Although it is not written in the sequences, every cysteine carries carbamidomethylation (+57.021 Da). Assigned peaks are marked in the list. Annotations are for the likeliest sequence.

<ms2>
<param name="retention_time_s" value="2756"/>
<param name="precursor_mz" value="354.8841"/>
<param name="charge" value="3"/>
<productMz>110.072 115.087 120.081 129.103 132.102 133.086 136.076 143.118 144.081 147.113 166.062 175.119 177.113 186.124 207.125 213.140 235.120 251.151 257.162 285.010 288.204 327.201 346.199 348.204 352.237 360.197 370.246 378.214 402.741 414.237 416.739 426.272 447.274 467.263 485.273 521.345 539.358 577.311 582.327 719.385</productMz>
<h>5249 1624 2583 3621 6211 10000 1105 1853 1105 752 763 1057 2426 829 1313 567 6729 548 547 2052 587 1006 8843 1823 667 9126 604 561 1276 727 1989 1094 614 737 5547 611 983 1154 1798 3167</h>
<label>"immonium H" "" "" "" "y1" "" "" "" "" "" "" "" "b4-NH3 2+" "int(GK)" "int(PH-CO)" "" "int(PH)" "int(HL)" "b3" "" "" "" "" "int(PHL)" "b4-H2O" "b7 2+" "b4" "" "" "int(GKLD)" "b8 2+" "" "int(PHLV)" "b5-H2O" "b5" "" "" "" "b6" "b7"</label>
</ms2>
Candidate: AGKLDPHLVL
ID confidence: very strong, 99%
Formula: C49H83N13O13; Precursor mass error: +6.7 ppm; Share of listed intensity explained: 54%; Backbone bonds with an ion: 7 of 9; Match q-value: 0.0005; Precursor neutral mass: 1061.630 Da; Peptide ends: one end was not made by the enzyme; Residues the ladder does not order: A1-K3

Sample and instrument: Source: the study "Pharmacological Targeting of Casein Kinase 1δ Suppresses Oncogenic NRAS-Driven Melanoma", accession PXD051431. The sample was sourced from Homo sapiens. Recorded for this sample: strain: SK-MEL-103; material: cells; treatment: bait: FLAG-S-NRAS Q61R; extract: tandem affinity purification (anti-FLAG then S-protein). Enzymatic digestion was performed using trypsin. These are HCD spectra acquired on Q Exactive.